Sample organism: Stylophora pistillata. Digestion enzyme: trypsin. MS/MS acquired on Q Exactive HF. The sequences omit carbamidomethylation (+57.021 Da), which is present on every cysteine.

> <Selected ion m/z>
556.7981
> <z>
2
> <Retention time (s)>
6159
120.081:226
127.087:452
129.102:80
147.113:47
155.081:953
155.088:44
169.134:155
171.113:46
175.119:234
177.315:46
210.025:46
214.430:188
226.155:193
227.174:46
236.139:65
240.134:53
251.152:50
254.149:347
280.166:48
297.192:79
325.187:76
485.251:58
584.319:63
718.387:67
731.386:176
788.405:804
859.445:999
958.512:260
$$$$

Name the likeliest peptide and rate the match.
GPVAGFVYFR (0.99)

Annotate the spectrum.
y1: 175.119
y3: 485.251
y4: 584.319
y5: 731.386
y6: 788.405
y7: 859.445
y8: 958.512
b2: 155.081
b3: 254.149
b4: 325.187
b3-H2O: 236.139
a2: 127.087
a3: 226.155
a4: 297.192
int(VA): 171.113
immonium F: 120.081

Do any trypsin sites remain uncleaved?
Missed cleavages: none.

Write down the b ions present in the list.
b2, b3 and b4.

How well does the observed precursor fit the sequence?
Calculated m/z 556.7980 implies an error of +0.2 ppm.